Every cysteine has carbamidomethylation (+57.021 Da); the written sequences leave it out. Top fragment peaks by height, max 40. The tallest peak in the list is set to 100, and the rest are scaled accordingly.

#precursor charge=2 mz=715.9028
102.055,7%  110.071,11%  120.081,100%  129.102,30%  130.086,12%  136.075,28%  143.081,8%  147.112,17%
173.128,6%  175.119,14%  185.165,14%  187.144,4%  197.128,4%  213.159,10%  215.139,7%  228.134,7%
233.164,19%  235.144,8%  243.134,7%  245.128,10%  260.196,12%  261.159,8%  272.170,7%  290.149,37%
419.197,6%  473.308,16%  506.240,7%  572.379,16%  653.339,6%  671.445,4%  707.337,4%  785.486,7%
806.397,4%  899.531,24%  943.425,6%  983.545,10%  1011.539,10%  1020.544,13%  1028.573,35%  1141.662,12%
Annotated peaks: 102.055 E immonium; 120.081 F immonium; 129.102 y1-H2O; 130.086 y1-NH3; 143.081 b2; 147.112 y1; 185.165 VL-CO internal; 213.159 VL internal; 215.139 LE-CO internal; 233.164 FL-CO internal; 243.134 LE internal; 260.196 y2; 261.159 FL internal; 290.149 b3; 473.308 y4; 572.379 y5; 671.445 y6; 785.486 y7; 899.531 y8; 1011.539 y9-NH3; 1028.573 y9; 1141.662 y10
ID: AAFLENNVVNVLK (very strong, 99%)
Mods: none
Calculated monoisotopic mass: 1429.7929 Da
Backbone bonds with an ion: 10 of 12
Protein match: CRAL-TRIO domain-containing protein (A0A7M7QIM4)

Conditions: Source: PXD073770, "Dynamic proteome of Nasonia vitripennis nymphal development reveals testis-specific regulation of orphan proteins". Sample: Nasonia vitripennis. Proteolysis: trypsin. Data were collected on Q Exactive HF.